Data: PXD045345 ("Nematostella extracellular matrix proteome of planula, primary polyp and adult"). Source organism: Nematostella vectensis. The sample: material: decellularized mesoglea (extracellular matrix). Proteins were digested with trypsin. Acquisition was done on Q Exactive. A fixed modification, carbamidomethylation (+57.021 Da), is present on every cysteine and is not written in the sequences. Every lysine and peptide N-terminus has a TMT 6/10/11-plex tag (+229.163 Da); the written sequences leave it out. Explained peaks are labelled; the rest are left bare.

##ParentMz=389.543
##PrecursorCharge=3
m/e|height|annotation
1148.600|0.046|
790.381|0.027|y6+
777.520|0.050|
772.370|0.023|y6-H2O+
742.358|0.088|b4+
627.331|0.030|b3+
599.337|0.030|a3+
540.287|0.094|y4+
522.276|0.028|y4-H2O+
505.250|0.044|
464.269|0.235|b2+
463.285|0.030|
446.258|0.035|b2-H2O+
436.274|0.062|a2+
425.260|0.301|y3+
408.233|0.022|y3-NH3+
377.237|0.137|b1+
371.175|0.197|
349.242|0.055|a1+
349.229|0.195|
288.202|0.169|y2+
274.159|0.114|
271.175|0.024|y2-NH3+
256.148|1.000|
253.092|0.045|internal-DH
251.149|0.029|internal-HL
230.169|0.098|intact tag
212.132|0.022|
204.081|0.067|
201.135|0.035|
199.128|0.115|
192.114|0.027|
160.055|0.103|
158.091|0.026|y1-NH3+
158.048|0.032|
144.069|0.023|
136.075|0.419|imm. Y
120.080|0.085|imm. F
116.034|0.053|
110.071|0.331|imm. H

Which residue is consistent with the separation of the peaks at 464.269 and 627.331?
The difference is 163.062, which corresponds to tyrosine (Y), residue mass 163.063.

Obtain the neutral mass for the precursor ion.
Multiplying (m/z − 1.00728) by 3 gives a neutral mass of 1165.607 Da.

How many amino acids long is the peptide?
Length: 7 residues.

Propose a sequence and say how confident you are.
#1 FSYDHLR, very strong, 99%

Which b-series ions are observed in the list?
b1, b2, b3 and b4.